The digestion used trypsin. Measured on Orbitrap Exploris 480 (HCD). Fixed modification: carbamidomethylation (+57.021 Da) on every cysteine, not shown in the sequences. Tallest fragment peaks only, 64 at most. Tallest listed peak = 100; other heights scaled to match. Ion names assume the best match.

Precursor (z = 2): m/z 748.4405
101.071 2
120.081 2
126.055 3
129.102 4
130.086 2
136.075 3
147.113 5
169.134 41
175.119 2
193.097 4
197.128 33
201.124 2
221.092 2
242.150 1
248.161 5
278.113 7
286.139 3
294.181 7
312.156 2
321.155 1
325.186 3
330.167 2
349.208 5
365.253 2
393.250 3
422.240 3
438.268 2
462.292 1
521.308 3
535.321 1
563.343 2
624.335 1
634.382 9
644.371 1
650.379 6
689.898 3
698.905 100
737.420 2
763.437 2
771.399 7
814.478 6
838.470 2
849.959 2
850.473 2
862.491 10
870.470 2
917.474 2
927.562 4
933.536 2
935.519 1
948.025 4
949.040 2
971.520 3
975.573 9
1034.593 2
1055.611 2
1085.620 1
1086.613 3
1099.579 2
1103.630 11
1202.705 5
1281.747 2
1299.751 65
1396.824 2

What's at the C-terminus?
That is lysine (K).

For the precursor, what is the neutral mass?
The neutral mass is 1494.866 Da, from (m/z − 1.00728) × 2.

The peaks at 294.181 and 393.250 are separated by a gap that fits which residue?
A residue mass of 99.068, that of valine (V), matches the observed gap of 99.069.

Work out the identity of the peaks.
101.071,immonium Q
129.102,y1-18
130.086,y1-17
147.113,y1
169.134,a2
197.128,b2
242.150,int. QL
248.161,y2
294.181,b3
325.186,int. PVQ
349.208,y3
365.253,a4
393.250,b4
422.240,int. PPVQ
438.268,int. PVQL
462.292,y4
521.308,b5
535.321,int. PPVQL
563.343,y5
650.379,y12^2
689.898,y13-18^2
698.905,y13^2
933.536,b9
975.573,y9
1034.593,b10
1085.620,y10-18
1086.613,y10-17
1103.630,y10
1202.705,y11
1281.747,y12-18
1299.751,y12

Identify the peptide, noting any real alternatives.
#1 VPPVQLLDATLTTK | 99%
Apparently also in the isolation window: GDLLQTVPLDVDGR, charge 2, m/z 749.40; its peaks: y1 175.119, b3 286.139, y7 771.399, y8 870.470, y9 971.520, y10 1099.579